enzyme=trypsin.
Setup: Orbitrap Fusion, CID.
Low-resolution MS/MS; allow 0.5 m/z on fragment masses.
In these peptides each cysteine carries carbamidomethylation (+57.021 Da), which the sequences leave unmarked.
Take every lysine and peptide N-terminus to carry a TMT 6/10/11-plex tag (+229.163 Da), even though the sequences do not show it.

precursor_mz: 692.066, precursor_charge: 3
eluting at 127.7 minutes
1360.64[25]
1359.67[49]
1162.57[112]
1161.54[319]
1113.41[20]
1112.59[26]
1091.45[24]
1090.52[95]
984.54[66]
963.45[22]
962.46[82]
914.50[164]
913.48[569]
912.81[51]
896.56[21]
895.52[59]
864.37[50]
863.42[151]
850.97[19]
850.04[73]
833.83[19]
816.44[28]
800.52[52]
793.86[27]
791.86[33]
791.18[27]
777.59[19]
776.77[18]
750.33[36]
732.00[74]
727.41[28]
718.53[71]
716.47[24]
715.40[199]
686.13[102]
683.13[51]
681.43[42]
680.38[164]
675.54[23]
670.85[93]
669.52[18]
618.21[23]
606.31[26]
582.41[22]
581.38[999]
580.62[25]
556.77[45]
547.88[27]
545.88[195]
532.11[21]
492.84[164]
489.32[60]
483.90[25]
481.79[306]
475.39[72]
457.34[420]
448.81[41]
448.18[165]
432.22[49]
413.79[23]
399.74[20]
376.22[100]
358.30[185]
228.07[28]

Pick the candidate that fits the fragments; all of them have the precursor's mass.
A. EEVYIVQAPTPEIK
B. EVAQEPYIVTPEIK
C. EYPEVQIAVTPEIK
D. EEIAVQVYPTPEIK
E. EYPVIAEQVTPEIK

Answer: A (EEVYIVQAPTPEIK). Totals of matched b and y ions: 20 for A, 7 for B, 8 for C, 11 for D and 9 for E.

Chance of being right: 99%
Annotation: y1 376.22 | y2 489.32 | y3 618.21 | y4 715.40 | y5 816.44 | y6 913.48 | y6^2 457.34 | y7 984.54 | y7^2 492.84 | y8 1112.59 | y8^2 556.77 | y9^2 606.31 | b4 750.33 | b5 863.42 | b6 962.46 | b6^2 481.79 | b7 1090.52 | b7^2 545.88 | b8 1161.54 | b8^2 581.38 | b10 1359.67 | b10^2 680.38 | y6-18 895.52 | y8-18^2 547.88 | y4^2 or y1-18 358.30 | prec-18^3 686.13 | y4 13C 716.47 | b5 13C 864.37 | y6 13C 914.50 | b6 13C 963.45 | b7 13C 1091.45 | y8 13C 1113.41 | b8 13C 1162.57 | b10 13C 1360.64